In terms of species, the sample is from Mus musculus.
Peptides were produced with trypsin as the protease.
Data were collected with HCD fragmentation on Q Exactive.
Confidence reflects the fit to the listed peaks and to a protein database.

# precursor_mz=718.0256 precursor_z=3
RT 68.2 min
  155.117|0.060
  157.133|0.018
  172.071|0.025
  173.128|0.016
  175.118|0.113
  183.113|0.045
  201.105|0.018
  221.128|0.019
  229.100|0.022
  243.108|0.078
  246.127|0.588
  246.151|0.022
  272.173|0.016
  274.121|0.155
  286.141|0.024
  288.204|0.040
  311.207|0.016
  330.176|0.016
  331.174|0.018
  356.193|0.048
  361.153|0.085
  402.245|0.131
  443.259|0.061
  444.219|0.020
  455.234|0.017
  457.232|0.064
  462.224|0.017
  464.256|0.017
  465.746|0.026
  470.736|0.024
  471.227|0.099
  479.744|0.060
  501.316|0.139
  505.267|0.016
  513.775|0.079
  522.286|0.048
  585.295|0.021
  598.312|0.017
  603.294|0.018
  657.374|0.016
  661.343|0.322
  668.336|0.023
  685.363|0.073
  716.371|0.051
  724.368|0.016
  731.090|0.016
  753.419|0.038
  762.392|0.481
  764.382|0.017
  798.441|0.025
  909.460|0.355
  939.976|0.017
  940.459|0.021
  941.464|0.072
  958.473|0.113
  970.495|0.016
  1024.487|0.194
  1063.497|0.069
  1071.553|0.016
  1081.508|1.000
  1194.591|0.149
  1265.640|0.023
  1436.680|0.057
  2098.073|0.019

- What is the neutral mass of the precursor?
  The neutral mass is 2151.055 Da, from (m/z − 1.00728) × 3.

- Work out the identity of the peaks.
  175.12,y1
288.20,y2
402.25,y3
501.32,y4
661.34,y5
331.17,y5++
762.39,y6
909.46,y7
455.23,y7++
1024.49,y8
1081.51,y9
1194.59,y10
1265.64,y11
1436.68,y13
939.98,y16++
274.12,b2
361.15,b3
603.29,b4
716.37,b5
444.22,b7++
958.47,b8
479.74,b8++
1071.55,b9
1063.50,y9-H2O
940.46,b8-H2O
470.74,b8-H2O++
471.23,b8-NH3++
246.13,a2
172.07,int. GN
243.11,int. GNA
286.14,int. LGD
330.18,int. SK(+114.04)
356.19,int. LGNA
443.26,int. LSK(+114.04)

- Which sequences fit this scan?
  C(+57.02)LSK(+114.04)LGNALGDFTC(+57.02)VNIR
Certainty: high, 99%
Not ruled out: none found

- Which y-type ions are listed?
  y1, y2, y3, y4, y5, y6, y7, y8, y9, y10, y11, y13 and y16.

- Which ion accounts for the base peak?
  m/z 1081.508 corresponds to y9, i.e. the last 9 residues (GDFTCVNIR), charge 1+.

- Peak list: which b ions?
  b2, b3, b4, b5, b7, b8 and b9.